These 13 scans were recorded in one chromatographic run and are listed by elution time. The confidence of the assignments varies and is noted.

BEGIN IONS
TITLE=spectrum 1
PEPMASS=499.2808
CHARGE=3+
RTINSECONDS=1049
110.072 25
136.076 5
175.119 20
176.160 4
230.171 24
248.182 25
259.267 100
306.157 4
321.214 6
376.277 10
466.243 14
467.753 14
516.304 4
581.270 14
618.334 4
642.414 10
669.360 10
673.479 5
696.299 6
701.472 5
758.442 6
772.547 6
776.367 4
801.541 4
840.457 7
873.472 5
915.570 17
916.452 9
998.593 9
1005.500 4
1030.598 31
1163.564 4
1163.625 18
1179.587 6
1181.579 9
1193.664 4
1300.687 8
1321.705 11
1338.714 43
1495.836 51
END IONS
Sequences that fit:
#1 [+229.1629]-NK[+229.1629]VN[+0.9840]N[+0.9840]YQR 99%
Elemental formula: C59[13C]8H108N16[15N]2O20
Calculated monoisotopic mass: 1494.8196 Da
Measured neutral mass: 1494.821 Da
Peak labels:
- immonium Y, 136.076
- y1, 175.119
- intact tag, 230.171
- y3, 466.243
- y4, 581.270
- a2, 673.479
- y5, 696.299
- b2, 701.472
- a3, 772.547
- b4, 915.570
- b5, 1030.598
- b6, 1193.664
- precursor, 1495.836

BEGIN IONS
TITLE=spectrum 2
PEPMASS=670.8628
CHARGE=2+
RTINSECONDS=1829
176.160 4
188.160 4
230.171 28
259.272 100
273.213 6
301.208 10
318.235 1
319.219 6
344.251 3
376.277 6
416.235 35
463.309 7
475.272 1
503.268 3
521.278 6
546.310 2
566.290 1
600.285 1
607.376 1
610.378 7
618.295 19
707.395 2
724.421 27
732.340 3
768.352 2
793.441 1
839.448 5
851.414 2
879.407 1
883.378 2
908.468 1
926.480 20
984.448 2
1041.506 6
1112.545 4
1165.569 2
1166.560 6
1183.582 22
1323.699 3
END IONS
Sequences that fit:
#1 [+229.1629]-AN[+0.9840]SNNFSK[+229.1629] 75%
#2 [+229.1629]-ANSN[+0.9840]NFSK[+229.1629] 20%
The peaks do not settle the modification site.
Measured neutral mass: 1339.711 Da
Peak labels under the best match:
- intact tag, 230.171
- a1, 273.213
- b1, 301.208
- y1, 376.277
- b2, 416.235
- y2, 463.309
- a3, 475.272
- b3, 503.268
- b4-17, 600.285
- y3, 610.378
- y4-17, 707.395
- y4, 724.421
- y6-17, 908.468

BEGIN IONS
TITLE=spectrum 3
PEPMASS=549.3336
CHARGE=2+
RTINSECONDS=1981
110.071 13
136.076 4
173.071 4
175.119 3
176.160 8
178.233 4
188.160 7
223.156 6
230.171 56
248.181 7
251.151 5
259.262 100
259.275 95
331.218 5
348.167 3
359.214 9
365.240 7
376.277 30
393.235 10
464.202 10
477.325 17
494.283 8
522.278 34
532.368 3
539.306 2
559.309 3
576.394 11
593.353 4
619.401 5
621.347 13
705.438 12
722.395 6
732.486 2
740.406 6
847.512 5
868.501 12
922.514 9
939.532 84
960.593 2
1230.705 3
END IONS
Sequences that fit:
#1 HLDISGVK[+229.1629] 90%
Elemental formula: C46[13C]4H85N12[15N]O14
Calculated monoisotopic mass: 1096.6443 Da
Measured neutral mass: 1096.653 Da
Peak labels:
- immonium H, 110.071
- a2, 223.156
- intact tag, 230.171
- b2, 251.151
- b3-18, 348.167
- y1, 376.277
- y3, 532.368
- y4, 619.401
- y5, 732.486
- y6, 847.512
- y7, 960.593

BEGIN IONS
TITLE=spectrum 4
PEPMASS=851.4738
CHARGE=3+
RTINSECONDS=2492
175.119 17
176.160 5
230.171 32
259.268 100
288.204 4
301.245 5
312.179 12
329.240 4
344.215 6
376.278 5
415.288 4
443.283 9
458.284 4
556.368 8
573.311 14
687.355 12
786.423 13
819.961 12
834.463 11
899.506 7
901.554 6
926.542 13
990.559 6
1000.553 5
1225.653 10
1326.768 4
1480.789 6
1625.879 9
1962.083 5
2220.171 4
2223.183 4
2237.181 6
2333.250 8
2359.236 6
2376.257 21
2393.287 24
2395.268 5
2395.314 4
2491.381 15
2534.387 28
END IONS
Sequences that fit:
#1 [+229.1629]-VEDNVLTVARPSDQK[+229.1629]EHR at M+1 99%
Elemental formula: C103[13C]8H185N31[15N]2O35
Calculated monoisotopic mass: 2550.3920 Da
Measured neutral mass: 2551.400 Da (M+1 peak)
Peak labels:
- y1, 175.119
- intact tag, 230.171
- a1, 301.245
- y2, 312.179
- b1, 329.240
- b2, 458.284
- b3, 573.311
- b4, 687.355
- b5, 786.423
- b6, 899.506
- y5, 926.542
- b7, 1000.553
- y8, 1225.653
- b10, 1326.768
- b13, 1625.879
- y15-17, 1962.083
- y17, 2223.183

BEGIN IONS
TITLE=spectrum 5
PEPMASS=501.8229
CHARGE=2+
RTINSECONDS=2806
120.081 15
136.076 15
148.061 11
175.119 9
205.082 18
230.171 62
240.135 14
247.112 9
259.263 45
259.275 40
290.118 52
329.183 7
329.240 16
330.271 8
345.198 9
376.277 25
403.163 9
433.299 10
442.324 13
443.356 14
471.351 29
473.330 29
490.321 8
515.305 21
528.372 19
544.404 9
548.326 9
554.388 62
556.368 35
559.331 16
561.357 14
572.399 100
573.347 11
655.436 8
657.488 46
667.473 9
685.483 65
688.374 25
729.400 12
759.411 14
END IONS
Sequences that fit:
#1 K[+229.1629]LTIIGE 70%
#2 other 30%
Measured neutral mass: 1001.631 Da
Peak labels:
- y1, 148.061
- y2, 205.082
- intact tag, 230.171
- a1, 330.271
- a2, 443.356
- b2, 471.351
- a3, 544.404
- b3-18, 554.388
- b3, 572.399
- a4, 657.488
- b4-18, 667.473
- b4, 685.483

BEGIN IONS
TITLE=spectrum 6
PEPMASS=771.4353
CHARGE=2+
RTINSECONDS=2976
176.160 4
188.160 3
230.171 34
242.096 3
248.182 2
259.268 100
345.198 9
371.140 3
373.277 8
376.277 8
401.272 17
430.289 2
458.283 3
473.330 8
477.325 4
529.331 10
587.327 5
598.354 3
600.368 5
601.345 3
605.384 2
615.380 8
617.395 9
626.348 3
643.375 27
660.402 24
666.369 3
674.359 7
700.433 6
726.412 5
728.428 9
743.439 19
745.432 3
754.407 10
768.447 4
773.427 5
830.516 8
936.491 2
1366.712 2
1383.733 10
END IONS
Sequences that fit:
#1 [+229.1629]-DIESVYQTK[+229.1629] at M+1 90%
Elemental formula: C63[13C]8H115N13[15N]2O22
Calculated monoisotopic mass: 1539.8550 Da
Measured neutral mass: 1540.856 Da (M+1 peak)
Peak labels:
- intact tag, 230.171
- b1, 345.198
- y1, 376.277
- a2, 430.289
- b2, 458.283
- y2, 477.325
- b3, 587.327
- y3, 605.384
- b4, 674.359
- a5, 745.432
- y4, 768.447
- b5, 773.427
- b6, 936.491

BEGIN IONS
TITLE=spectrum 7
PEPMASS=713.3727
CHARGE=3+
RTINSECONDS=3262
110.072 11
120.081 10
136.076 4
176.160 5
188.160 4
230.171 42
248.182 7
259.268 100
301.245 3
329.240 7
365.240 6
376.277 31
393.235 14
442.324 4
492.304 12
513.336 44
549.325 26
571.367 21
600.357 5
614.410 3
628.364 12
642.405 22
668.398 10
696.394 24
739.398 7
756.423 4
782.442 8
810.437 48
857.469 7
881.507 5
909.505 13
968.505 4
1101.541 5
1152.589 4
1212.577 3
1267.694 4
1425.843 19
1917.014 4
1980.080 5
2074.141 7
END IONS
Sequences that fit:
#1 [+229.1629]-YVGFNVQDETQN[+0.9840]HK[+229.1629] 99%
Elemental formula: C89[13C]8H146N22[15N]2O30
Calculated monoisotopic mass: 2137.0846 Da
Measured neutral mass: 2137.096 Da
Peak labels:
- immonium H, 110.072
- immonium F, 120.081
- immonium Y, 136.076
- intact tag, 230.171
- a1, 365.240
- y1, 376.277
- b1, 393.235
- b2, 492.304
- y2, 513.336
- b3, 549.325
- y3, 628.364
- a4, 668.398
- b4, 696.394
- y4-17, 739.398
- y4, 756.423
- a5, 782.442
- b5, 810.437
- y5, 857.469
- a6, 881.507
- b6, 909.505
- y6-18, 968.505
- y7, 1101.541
- b8, 1152.589
- y8-17, 1212.577

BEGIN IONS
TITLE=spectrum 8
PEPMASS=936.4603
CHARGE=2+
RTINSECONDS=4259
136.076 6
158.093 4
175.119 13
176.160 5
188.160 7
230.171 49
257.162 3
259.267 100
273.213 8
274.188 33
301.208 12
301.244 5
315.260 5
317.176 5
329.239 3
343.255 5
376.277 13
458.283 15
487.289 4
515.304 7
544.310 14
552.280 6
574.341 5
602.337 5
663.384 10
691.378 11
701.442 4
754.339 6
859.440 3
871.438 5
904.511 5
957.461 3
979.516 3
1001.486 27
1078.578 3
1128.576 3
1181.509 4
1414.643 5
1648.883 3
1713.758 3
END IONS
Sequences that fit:
#1 [+229.1629]-LN[+0.9840]GSPGN[+0.9840]TVGWYGYR 99%
Elemental formula: C82[13C]4H123N20[15N]O26
Calculated monoisotopic mass: 1870.9053 Da
Measured neutral mass: 1870.906 Da
Peak labels:
- immonium Y, 136.076
- y1-17, 158.093
- y1, 175.119
- intact tag, 230.171
- a1, 315.260
- b1, 343.255
- b2, 458.283
- b3, 515.304
- a4, 574.341
- b4, 602.337
- b7, 871.438
- y8, 1001.486
- b10, 1128.576
- y13, 1414.643

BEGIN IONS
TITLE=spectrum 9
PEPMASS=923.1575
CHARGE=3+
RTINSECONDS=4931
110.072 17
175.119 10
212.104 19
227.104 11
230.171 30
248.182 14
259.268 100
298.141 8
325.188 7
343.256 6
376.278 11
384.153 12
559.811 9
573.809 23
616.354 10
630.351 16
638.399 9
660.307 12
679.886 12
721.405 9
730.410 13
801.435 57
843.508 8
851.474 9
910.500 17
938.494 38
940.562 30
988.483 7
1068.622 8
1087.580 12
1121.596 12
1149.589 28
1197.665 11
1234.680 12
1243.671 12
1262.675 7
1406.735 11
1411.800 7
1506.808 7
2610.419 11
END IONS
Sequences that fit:
#1 [+229.1629]-LQNTDHPNIVYGVGTVQEEVGLR 90%
Elemental formula: C118[13C]4H196N33[15N]O39
Calculated monoisotopic mass: 2766.4503 Da
Measured neutral mass: 2766.451 Da
Peak labels:
- immonium H, 110.072
- y1, 175.119
- intact tag, 230.171
- internal PNI, 325.188
- b1, 343.256
- b5, 801.435
- a6, 910.500
- b6, 938.494
- y10, 1087.580
- a8, 1121.596
- b8, 1149.589
- a9, 1234.680
- y12, 1243.671
- b9, 1262.675
- y13, 1406.735
- b11-18, 1506.808

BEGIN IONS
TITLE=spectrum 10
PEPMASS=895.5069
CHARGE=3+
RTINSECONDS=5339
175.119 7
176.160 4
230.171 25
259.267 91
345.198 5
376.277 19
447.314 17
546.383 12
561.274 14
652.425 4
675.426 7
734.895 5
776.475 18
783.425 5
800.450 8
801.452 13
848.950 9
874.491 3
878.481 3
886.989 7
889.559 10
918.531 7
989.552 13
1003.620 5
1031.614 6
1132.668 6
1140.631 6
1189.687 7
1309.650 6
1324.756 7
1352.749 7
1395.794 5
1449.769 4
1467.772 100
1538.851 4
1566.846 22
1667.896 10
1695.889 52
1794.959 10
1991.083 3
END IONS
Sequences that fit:
#1 [+229.1629]-DTDK[+229.1629]LTGYDVEVITEVAK[+229.1629] at M+1 99%
Elemental formula: C111[13C]12H202N23[15N]3O39
Calculated monoisotopic mass: 2682.4936 Da
Measured neutral mass: 2683.499 Da (M+1 peak)
Peak labels:
- intact tag, 230.171
- b1, 345.198
- y1, 376.277
- y2, 447.314
- y3, 546.383
- b3, 561.274
- y4, 675.426
- y5, 776.475
- y14-18^2, 874.491
- y6, 889.559
- b4, 918.531
- a5, 1003.620
- b5, 1031.614
- b6, 1132.668
- b7, 1189.687
- a8, 1324.756
- b8, 1352.749
- b9-18, 1449.769
- b9, 1467.772
- a10, 1538.851
- b10, 1566.846
- a11, 1667.896
- b11, 1695.889
- b12, 1794.959
- b14-18, 1991.083

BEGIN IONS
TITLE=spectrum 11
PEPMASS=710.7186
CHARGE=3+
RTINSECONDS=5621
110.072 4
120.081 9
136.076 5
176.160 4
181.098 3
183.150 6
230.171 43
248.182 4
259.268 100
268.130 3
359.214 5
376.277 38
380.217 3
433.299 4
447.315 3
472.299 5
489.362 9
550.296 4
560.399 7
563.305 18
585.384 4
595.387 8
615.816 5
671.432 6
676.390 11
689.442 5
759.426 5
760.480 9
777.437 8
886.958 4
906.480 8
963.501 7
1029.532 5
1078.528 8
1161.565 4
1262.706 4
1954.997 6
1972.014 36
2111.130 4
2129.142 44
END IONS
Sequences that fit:
#1 [+229.1629]-ELIISMDEVVGTTDK[+229.1629] with a sodium ion in place of a proton (+21.982 Da) (unlocalised) 25%
#2 other 75%
Measured neutral mass: 2129.134 Da
Peak labels:
- intact tag, 230.171
- b1, 359.214
- y1, 376.277
- b2, 472.299
- y8^2, 550.296
- b3, 585.384

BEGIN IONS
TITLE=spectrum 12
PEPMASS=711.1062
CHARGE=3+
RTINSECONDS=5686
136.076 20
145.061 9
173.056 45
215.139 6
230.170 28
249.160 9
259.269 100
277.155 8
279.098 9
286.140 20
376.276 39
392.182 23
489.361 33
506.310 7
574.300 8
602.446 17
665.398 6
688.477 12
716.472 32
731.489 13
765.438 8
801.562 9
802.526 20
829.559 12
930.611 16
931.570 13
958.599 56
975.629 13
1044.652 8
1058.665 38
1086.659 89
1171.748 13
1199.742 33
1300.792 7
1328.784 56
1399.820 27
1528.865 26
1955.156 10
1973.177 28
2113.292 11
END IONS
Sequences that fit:
#1 [+229.1629]-K[+229.1629]EIEQLEAEILK[+229.1629] at M+1 99%
Elemental formula: C88[13C]12H171N18[15N]3O28
Calculated monoisotopic mass: 2129.2916 Da
Measured neutral mass: 2130.297 Da (M+1 peak)
Peak labels:
- intact tag, 230.170
- y1, 376.276
- y2, 489.361
- y3, 602.446
- a2, 688.477
- b2, 716.472
- y4, 731.489
- a3, 801.562
- y5, 802.526
- b3, 829.559
- a4, 930.611
- y6, 931.570
- b4, 958.599
- y7, 1044.652
- a5, 1058.665
- b5, 1086.659
- a6, 1171.748
- b6, 1199.742
- a7, 1300.792
- b7, 1328.784
- b8, 1399.820
- b9, 1528.865

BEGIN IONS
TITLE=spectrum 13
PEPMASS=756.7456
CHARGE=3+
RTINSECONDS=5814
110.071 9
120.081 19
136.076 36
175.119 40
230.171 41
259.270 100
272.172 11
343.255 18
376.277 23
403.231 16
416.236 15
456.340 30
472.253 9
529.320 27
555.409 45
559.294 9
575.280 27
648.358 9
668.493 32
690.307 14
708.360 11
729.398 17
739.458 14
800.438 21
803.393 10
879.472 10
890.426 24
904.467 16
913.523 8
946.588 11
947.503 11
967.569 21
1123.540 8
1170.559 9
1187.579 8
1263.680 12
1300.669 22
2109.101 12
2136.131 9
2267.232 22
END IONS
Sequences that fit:
#1 [+229.1629]-GELPILDLPADFERPAER at M+1 99%
Elemental formula: C99[13C]4H164N25[15N]O31
Calculated monoisotopic mass: 2266.2160 Da
Measured neutral mass: 2267.215 Da (M+1 peak)
Peak labels:
- immonium F, 120.081
- y1, 175.119
- intact tag, 230.171
- b2, 416.236
- y4, 472.253
- b3, 529.320
- b5, 739.458
- y7, 904.467
- b7, 967.569
- y10-17, 1170.559
- y10, 1187.579
- y11, 1300.669
- precursor, 2267.232

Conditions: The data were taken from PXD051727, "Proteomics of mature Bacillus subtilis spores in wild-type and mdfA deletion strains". The sample derives from Bacillus subtilis PY79. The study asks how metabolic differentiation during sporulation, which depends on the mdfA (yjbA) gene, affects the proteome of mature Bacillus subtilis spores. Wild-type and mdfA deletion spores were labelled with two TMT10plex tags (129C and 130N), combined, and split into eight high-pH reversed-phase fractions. Experimental condition: strain: PY79; material: mature spores; extract: high pH reversed-phase peptide fraction; fraction: 3. The peptides come from proteins digested with trypsin. Data were collected on Orbitrap Fusion.